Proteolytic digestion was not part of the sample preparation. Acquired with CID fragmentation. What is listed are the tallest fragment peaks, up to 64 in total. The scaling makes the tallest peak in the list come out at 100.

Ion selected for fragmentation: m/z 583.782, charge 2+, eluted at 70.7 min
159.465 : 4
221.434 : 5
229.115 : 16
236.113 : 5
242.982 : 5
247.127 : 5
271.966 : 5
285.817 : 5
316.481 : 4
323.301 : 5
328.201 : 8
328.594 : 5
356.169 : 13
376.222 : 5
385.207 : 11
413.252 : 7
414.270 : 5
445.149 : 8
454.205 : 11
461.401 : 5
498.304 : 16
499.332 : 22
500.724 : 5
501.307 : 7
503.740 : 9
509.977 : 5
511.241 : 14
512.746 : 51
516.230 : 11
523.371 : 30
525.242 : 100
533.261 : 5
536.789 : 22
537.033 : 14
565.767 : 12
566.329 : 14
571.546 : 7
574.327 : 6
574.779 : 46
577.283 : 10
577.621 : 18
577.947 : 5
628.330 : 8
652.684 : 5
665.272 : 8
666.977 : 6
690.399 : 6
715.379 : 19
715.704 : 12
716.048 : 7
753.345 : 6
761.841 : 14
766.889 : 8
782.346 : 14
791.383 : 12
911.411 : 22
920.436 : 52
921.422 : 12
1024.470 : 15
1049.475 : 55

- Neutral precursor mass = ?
  That works out to 1165.549 Da: (m/z − 1.00728) × 2.

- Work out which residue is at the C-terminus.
  It is valine (V).

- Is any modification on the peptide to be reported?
  No modifications to list.

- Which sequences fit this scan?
  AALEKDYEEV
Posterior probability: 99%
Runners-up: none in contention

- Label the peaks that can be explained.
  247.127 [y2], 782.346 [y6], 911.411 [y7], 1024.470 [y8], 512.746 [y8++], 385.207 [b4], 628.330 [b6], 791.383 [b7], 920.436 [b8], 1049.475 [b9], 525.242 [b9++], 229.115 [y2-H2O], 503.740 [y8-H2O++], 516.230 [b9-H2O++], 574.779 [parent-H2O++]

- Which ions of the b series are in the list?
  b4, b6, b7, b8 and b9.

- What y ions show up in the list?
  y2, y6, y7 and y8.

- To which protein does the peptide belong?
  Tubulin alpha-1A chain (TUBA1A, Q71U36), residues 426 to 435; number of other genes with the same peptide: 5.